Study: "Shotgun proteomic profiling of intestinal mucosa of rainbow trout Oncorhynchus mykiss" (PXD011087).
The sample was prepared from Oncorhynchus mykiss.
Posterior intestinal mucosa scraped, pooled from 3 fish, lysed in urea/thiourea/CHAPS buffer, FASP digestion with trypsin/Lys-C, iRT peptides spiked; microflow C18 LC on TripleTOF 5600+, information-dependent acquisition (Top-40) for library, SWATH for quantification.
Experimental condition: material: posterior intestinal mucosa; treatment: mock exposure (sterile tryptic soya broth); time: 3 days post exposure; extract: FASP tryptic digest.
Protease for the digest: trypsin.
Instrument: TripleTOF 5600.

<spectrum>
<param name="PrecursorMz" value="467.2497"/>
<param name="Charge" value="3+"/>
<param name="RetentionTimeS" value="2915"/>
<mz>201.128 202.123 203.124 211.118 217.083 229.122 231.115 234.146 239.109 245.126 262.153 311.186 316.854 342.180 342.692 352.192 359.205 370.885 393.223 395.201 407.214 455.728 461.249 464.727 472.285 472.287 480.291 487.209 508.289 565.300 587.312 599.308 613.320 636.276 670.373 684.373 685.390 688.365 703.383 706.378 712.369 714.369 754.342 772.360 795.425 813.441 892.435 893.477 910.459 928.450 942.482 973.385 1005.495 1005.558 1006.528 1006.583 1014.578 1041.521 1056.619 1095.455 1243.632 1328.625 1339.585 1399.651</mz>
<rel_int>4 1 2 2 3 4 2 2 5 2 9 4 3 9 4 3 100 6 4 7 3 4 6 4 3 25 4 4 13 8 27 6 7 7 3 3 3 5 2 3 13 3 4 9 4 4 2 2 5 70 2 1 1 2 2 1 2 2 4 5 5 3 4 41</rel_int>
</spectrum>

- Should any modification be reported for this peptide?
  Negative.

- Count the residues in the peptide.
  Length: 13 residues.

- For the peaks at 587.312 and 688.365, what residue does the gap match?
  The gap is 101.053, which matches threonine (T), residue mass 101.048.

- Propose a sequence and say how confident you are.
  GVTHIGFTDLPSR (almost certain)

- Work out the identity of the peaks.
  217.083 (int. TD); 245.126 (y2-NH3); 262.153 (y2); 342.180 (y3-NH3); 359.205 (y3); 395.201 (b4); 407.214 (b8 2+); 455.728 (b9-H2O 2+); 461.249 (precursor-H2O 3+); 464.727 (b9 2+); 472.287 (y4); 480.291 (a5); 508.289 (b5); 565.300 (b6); 587.312 (y5); 613.320 (b12 2+); 688.365 (y6); 712.369 (b7); 795.425 (b8-H2O); 813.441 (b8); 892.435 (y8); 910.459 (b9-H2O); 928.450 (b9); 1041.521 (b10); 1243.632 (y11)

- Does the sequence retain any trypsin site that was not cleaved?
  Count: 0.